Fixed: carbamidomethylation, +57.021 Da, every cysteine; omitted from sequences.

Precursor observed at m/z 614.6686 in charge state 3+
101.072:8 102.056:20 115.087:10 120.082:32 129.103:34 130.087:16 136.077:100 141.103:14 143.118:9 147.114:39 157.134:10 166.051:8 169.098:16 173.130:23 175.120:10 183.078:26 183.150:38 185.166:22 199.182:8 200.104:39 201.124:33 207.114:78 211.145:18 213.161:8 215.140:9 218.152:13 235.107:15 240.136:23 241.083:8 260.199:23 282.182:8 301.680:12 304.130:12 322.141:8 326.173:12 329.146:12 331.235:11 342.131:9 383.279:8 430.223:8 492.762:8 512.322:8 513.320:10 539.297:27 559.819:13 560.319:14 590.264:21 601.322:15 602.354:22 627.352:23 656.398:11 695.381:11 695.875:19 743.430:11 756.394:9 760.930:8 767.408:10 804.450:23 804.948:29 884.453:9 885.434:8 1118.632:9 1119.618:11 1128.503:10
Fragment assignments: 101.072 is Q immonium | 129.103 is y(1)-H2O+ | 130.087 is y(1)-NH3+ | 136.077 is Y immonium | 147.114 is y(1)+ | 201.124 is y(2)-NH3+ | 207.114 is a(2)+ | 218.152 is y(2)+ | 235.107 is b(2)+ | 304.130 is b(3)-H2O+ | 322.141 is b(3)+ | 326.173 is int. PLD | 331.235 is y(3)+ | 539.297 is y(10)-NH3++ | 656.398 is y(6)+ | 695.381 is y(13)-H2O++ | 695.875 is y(13)-NH3++ | 743.430 is y(7)+ | 756.394 is b(14)++ | 760.930 is y(14)++ | 804.450 is y(15)++ | 804.948 is y(15)++ isotope | 885.434 is b(8)+
Call: AYSIQGQHTISPLDLAK (99%)
Modifications: none
Chemical formula: C82H132N22O26
Explained intensity: 47%
Protein match: Poly(rC)-binding protein 1 (PCBP1, Q15365)
Protein positions: 221-237
Organism: Homo sapiens
Residues whose order the peaks leave open: A1-Y2, I4-H8, T9-I10, P12-D14

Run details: Material from Homo sapiens was analysed. Sample details: method: Q Exactive, LC-MS/MS. Fragmentation was carried out by HCD.